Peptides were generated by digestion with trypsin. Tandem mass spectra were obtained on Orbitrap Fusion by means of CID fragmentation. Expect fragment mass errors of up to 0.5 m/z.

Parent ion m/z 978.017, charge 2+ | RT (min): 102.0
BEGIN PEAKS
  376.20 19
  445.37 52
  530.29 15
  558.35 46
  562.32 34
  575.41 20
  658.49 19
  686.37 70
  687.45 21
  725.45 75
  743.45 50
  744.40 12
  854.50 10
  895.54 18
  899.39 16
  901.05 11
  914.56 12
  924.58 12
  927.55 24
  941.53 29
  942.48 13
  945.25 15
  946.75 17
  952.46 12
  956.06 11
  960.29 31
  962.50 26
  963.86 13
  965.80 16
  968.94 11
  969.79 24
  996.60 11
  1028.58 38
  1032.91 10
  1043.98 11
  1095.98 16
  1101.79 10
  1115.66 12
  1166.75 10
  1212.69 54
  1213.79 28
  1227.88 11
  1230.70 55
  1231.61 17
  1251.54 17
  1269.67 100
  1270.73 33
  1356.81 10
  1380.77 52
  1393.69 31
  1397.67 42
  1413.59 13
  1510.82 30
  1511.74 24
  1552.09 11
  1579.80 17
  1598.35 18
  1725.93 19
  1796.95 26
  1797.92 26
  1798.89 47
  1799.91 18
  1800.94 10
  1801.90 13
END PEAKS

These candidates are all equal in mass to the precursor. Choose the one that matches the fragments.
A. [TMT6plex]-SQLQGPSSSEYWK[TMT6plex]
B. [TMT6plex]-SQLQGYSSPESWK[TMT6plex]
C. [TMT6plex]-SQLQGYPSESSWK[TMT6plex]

A - [TMT6plex]-SQLQGPSSSEYWK[TMT6plex]. Counting the matched b and y ions gives 20 for A, 13 for B and 13 for C.

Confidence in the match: very strong, 99%
Peak assignments: 1269.67 [y9+]; 725.45 [y3+]; 686.37 [b4+]; 1230.70 [b10+]; 1212.69 [y8+]; 445.37 [b2+]; 743.45 [b5+]; 558.35 [b3+]; 1397.67 [y10+]; 1028.58 [y6+]; 562.32 [y2+]; 1270.73 [y9+ isotope]; 1393.69 [b11+]; 1510.82 [y11+]; 941.53 [y5+]; 1213.79 [y8+ isotope]; 927.55 [b7+]; 1511.74 [y11+ isotope]; 687.45 [b4+ isotope]; 658.49 [a4+]; 376.20 [y1+]; 1231.61 [b10+ isotope]; 1579.80 [b12+]; 530.29 [a3+]; 942.48 [y5+ isotope]; 924.58 [y5-NH3+]; 744.40 [b5+ isotope]; 1115.66 [y7+]; 968.94 [p-H2O++]; 996.60 [b8-H2O+]; 854.50 [y4+]